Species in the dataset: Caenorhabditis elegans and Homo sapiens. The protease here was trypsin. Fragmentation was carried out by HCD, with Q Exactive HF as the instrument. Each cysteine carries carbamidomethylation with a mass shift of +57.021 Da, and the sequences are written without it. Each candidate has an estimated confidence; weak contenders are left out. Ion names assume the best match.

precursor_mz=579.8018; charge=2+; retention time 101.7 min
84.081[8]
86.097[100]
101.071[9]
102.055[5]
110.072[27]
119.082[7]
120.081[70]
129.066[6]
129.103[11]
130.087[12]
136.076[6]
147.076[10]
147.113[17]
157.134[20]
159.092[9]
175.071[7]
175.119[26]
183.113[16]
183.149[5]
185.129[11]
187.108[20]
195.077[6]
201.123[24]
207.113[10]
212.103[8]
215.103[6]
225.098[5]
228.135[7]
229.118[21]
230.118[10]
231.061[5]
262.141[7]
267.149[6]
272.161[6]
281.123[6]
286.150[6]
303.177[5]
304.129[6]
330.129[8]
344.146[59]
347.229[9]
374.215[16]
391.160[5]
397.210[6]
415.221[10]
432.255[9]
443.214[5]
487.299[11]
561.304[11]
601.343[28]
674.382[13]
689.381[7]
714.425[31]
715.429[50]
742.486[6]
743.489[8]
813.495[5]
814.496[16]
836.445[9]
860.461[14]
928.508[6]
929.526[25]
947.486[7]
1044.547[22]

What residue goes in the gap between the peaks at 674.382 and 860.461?
gap=186.079; residue=tryptophan (W); residue mass=186.079

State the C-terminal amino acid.
R, that is, arginine.

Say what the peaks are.
175.119 y1 +R
432.255 y4 +AVS
561.304 y5 +E
674.382 y6 +L
860.461 y7 +W
947.486 y8 +S
1044.547 y9 +P
212.103 b2 +NP
195.077 b2-NH3
281.123 b3-H2O
86.097 imm. L/I
102.055 imm. E
159.092 imm. W

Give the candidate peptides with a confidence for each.
* NPSWLEAVSR, probability 99%
Probable co-eluting peptide: LDDVLNLAQR, charge 2, m/z 578.82; its peaks: b2 229.118, y2 303.177, b3 344.146, y3 374.215, b4 443.214, y4 487.299, y5 601.343, y6 714.425, y7 813.495